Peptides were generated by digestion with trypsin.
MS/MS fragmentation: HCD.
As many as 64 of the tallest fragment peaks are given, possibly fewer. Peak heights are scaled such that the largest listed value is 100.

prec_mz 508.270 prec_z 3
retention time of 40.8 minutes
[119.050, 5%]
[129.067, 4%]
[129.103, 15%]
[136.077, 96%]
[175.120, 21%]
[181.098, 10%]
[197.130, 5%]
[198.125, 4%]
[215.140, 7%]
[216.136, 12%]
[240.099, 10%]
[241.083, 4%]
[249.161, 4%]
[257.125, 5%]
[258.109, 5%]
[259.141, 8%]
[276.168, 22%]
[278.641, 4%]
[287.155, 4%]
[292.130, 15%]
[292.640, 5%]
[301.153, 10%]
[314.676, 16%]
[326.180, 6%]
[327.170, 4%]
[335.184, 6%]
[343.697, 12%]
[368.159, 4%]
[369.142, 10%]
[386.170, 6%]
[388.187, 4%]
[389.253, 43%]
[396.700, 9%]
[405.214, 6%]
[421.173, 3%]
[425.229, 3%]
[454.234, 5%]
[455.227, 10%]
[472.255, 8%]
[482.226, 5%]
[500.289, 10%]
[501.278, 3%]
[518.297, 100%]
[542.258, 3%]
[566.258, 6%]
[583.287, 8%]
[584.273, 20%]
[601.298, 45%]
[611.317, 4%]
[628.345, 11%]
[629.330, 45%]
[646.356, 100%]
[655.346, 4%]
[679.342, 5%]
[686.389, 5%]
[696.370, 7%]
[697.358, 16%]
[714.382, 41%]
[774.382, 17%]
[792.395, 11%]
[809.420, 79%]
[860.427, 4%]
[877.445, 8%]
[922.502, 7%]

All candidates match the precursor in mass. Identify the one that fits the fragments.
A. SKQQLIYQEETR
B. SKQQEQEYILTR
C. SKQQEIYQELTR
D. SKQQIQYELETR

Selected: C, SKQQEIYQELTR. Matched ions (b and y): 5 for A, 8 for B, 14 for C and 6 for D.

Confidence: 95%
Marked peaks: 136.077 imm. Y | 175.120 y1 | 197.130 int. LT-H2O | 198.125 b2-H2O | 215.140 int. LT | 216.136 b2 | 240.099 int. QE-H2O | 257.125 int. QQ | 258.109 int. QE | 259.141 y2-NH3 | 276.168 y2 | 292.130 int. YQ | 292.640 b5-NH3²⁺ | 301.153 b5²⁺ | 314.676 y5-H2O²⁺ | 327.170 b3-NH3 | 368.159 int. QQE-H2O | 386.170 int. QQE | 389.253 y3 | 396.700 y6-NH3²⁺ | 405.214 y6²⁺ | 421.173 int. YQE | 455.227 b4-NH3 | 472.255 b4 | 500.289 y4-H2O | 518.297 y4 | 583.287 b5-H2O | 584.273 b5-NH3 | 601.298 b5 | 628.345 y5-H2O | 629.330 y5-NH3 | 646.356 y5 | 686.389 a6 | 696.370 b6-H2O | 697.358 b6-NH3 | 714.382 b6 | 792.395 y6-NH3 | 809.420 y6 | 860.427 b7-NH3 | 877.445 b7 | 922.502 y7